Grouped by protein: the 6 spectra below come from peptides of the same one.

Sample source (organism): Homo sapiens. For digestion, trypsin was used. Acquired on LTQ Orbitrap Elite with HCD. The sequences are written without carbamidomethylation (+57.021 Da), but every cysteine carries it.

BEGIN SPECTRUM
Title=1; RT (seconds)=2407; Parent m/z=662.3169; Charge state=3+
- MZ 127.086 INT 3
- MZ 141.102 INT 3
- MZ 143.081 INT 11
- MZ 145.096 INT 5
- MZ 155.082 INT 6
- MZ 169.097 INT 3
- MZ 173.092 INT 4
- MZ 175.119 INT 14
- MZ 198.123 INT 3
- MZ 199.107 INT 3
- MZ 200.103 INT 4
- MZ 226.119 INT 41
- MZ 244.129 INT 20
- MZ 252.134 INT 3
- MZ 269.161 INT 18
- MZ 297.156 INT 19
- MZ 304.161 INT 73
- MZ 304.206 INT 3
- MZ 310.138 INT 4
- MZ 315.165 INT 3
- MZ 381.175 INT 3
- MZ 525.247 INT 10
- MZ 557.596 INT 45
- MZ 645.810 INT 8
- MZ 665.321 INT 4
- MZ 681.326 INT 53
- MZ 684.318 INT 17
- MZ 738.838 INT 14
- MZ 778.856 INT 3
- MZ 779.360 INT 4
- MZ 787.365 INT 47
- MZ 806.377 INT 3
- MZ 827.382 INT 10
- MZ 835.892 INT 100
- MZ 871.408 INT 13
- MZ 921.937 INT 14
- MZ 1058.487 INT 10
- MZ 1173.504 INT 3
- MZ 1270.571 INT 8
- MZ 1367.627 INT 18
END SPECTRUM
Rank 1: AATAPPDAPNREEVFDER
Match confidence: 99%
Interpreted peaks: 141.102 [internal-AP-CO] | 143.081 [b2] | 145.096 [internal-AT-CO] | 155.082 [internal-AT-H2O] | 169.097 [internal-AP] | 173.092 [internal-AT] | 175.119 [y1] | 226.119 [b3-H2O] | 244.129 [b3] | 297.156 [b4-H2O] | 304.161 [y2] | 310.138 [internal-PPD] | 315.165 [b4] | 381.175 [internal-APPD] | 645.810 [y10++] | 665.321 [y5] | 681.326 [y11++] | 738.838 [y12++] | 778.856 [y13-NH3++] | 779.360 [y13-NH3++ isotope] | 787.365 [y13++] | 827.382 [y14-NH3++] | 835.892 [y14++] | 871.408 [y15++] | 921.937 [y16++]

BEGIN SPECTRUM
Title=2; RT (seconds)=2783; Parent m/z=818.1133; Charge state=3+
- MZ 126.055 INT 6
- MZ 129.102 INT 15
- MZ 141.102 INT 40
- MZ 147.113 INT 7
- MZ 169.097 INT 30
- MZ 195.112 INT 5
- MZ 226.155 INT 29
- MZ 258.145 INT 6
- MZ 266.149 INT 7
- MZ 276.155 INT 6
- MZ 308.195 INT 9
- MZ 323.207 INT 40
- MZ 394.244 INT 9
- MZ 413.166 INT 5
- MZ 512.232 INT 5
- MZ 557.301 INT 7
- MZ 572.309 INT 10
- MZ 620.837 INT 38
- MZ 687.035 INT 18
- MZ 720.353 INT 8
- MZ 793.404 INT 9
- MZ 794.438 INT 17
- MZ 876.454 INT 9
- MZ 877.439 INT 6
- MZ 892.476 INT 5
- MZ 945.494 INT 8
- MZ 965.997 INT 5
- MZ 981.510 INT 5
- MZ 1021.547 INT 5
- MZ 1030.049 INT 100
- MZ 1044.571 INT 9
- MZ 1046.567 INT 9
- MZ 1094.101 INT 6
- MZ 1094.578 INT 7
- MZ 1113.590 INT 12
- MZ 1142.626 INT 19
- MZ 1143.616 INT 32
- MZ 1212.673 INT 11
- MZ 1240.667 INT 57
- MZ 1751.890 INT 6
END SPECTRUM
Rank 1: APPKPPLPEGEVPPPRPPPPEEK
Match confidence: 99%
Interpreted peaks: 129.102 [y1-H2O] | 141.102 [a2] | 147.113 [y1] | 169.097 [b2] | 195.112 [internal-PP] | 226.155 [internal-PK] | 258.145 [y2-H2O] | 266.149 [b3] | 276.155 [y2] | 308.195 [internal-PPL] | 323.207 [internal-PPK] | 394.244 [b4] | 413.166 [internal-PEGE] | 512.232 [internal-PEGEV] | 557.301 [b11++] | 572.309 [y10++] | 620.837 [y11++] | 793.404 [y7] | 794.438 [y22+++] | 876.454 [y16++] | 981.510 [y18++] | 1021.547 [y19-NH3++] | 1030.049 [y19++] | 1046.567 [y9] | 1094.101 [y20++] | 1113.590 [b11] | 1142.626 [y21++] | 1143.616 [y10] | 1212.673 [b12] | 1240.667 [y11] | 1751.890 [y16]

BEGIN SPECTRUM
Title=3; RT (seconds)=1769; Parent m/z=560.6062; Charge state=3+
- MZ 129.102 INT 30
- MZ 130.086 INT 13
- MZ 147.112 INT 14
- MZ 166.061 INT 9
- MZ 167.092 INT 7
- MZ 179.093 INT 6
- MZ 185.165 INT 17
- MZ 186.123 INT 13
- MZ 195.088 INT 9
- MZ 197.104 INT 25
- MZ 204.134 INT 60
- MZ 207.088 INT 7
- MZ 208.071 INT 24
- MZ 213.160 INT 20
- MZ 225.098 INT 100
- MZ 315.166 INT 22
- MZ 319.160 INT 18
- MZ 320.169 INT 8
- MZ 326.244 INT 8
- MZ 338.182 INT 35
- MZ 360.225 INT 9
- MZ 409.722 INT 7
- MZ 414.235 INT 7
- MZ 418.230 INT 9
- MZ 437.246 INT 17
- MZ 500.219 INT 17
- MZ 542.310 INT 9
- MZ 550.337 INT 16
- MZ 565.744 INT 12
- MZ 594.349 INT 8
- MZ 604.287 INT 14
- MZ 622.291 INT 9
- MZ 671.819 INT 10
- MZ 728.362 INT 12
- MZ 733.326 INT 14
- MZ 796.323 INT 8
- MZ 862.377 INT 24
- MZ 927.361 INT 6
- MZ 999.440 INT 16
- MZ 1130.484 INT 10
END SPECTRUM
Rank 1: SHLVIMHEEGEVDGK
Match confidence: 99%
Interpreted peaks: 129.102 [y1-H2O] | 130.086 [y1-NH3] | 147.112 [y1] | 185.165 [internal-LV-CO] | 186.123 [y2-H2O] | 197.104 [a2] | 204.134 [y2] | 207.088 [b2-H2O] | 213.160 [internal-LV] | 225.098 [b2] | 319.160 [y3] | 320.169 [b3-H2O] | 326.244 [internal-LVI] | 338.182 [b3] | 409.722 [b7++] | 418.230 [y4] | 437.246 [b4] | 500.219 [y9++] | 550.337 [b5] | 565.744 [y10++] | 604.287 [y6] | 622.291 [y11++] | 671.819 [y12++] | 728.362 [y13++] | 733.326 [y7] | 862.377 [y8] | 999.440 [y9] | 1130.484 [y10]

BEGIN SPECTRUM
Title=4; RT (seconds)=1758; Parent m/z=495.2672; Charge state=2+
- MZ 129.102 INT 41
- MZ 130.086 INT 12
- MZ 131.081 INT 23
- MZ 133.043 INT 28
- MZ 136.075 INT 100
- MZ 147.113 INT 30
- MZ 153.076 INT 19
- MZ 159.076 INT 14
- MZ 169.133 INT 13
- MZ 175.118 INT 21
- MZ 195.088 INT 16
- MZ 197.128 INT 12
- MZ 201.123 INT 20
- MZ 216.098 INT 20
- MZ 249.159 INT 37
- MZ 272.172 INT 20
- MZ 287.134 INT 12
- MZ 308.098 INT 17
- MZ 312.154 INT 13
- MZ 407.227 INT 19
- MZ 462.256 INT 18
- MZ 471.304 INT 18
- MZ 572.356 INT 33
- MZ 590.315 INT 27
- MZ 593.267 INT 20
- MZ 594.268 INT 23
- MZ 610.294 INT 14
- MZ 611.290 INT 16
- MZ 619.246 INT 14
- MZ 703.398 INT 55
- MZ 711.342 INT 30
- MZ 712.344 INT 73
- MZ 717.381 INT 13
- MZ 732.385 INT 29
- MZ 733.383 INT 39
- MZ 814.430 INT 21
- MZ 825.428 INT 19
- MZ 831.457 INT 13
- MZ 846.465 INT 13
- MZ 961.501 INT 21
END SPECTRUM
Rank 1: ASQLQDSLK
Match confidence: 99%
Interpreted peaks: 129.102 [y1-H2O] | 130.086 [y1-NH3] | 131.081 [a2] | 147.113 [y1] | 159.076 [b2] | 287.134 [b3] | 407.227 [y7-H2O++] | 462.256 [y4] | 590.315 [y5] | 703.398 [y6] | 814.430 [y7-NH3] | 831.457 [y7]

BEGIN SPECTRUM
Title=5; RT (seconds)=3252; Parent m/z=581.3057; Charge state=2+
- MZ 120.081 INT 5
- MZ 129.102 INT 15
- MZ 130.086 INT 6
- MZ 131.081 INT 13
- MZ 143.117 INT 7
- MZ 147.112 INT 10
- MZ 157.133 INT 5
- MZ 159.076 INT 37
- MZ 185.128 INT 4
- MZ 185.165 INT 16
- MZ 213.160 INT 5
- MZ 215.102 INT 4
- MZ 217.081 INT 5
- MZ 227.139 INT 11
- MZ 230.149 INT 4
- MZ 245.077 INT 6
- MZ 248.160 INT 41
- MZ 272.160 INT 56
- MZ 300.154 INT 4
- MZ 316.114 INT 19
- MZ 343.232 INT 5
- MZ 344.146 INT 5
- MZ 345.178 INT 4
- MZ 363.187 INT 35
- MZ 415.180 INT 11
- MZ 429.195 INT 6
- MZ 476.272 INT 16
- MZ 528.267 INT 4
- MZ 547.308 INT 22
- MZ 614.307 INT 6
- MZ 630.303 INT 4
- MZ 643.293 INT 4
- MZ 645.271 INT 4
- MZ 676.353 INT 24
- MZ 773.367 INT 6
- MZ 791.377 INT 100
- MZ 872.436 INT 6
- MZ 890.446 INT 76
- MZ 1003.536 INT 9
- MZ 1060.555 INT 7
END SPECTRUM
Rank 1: TGLVDEAIDTK
Match confidence: 99%
Interpreted peaks: 129.102 [y1-H2O] | 130.086 [y1-NH3] | 131.081 [a2] | 147.112 [y1] | 157.133 [internal-AI-CO] | 159.076 [b2] | 185.128 [internal-AI] | 185.165 [internal-LV-CO] | 213.160 [internal-LV] | 215.102 [internal-VD] | 217.081 [internal-DT] | 230.149 [y2-H2O] | 245.077 [internal-DE] | 248.160 [y2] | 272.160 [b3] | 300.154 [internal-AID] | 316.114 [internal-DEA] | 344.146 [internal-VDE] | 345.178 [y3-H2O] | 363.187 [y3] | 415.180 [internal-VDEA] | 429.195 [internal-DEAI] | 476.272 [y4] | 547.308 [y5] | 676.353 [y6] | 773.367 [y7-H2O] | 791.377 [y7] | 872.436 [y8-H2O] | 890.446 [y8] | 1003.536 [y9] | 1060.555 [y10]

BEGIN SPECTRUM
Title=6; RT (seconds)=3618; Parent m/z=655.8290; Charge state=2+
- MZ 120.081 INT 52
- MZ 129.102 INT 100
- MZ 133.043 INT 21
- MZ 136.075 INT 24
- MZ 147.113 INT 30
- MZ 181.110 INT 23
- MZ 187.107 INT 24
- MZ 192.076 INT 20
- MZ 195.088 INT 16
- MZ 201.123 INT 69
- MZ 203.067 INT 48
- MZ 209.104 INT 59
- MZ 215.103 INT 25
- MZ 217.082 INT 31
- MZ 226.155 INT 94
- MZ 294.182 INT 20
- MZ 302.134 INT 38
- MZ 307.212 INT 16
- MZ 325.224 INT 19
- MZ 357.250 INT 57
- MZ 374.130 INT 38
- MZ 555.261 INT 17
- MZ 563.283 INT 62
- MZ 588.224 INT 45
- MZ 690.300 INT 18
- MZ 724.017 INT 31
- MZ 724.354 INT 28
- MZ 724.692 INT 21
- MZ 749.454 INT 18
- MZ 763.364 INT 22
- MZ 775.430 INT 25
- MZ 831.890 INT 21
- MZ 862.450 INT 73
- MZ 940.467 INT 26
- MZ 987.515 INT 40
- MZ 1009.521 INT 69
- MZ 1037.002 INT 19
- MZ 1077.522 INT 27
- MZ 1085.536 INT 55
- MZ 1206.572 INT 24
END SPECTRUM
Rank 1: SDVFSDTTTPIK
Match confidence: 99%
Interpreted peaks: 120.081 [F immonium] | 129.102 [y1-H2O] | 147.113 [y1] | 203.067 [b2] | 302.134 [b3] | 357.250 [y3] | 862.450 [y8] | 1009.521 [y9]

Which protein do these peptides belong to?
Vinculin (VCL, P18206).

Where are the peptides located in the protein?
SHLVIMHEEGEVDGK (21-35), ASQLQDSLK (573-581), SDVFSDTTTPIK (596-607), AATAPPDAPNREEVFDER (612-629), TGLVDEAIDTK (710-720), APPKPPLPEGEVPPPRPPPPEEK (859-881).

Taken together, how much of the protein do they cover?
8% of the protein: 88 of 1134 residues.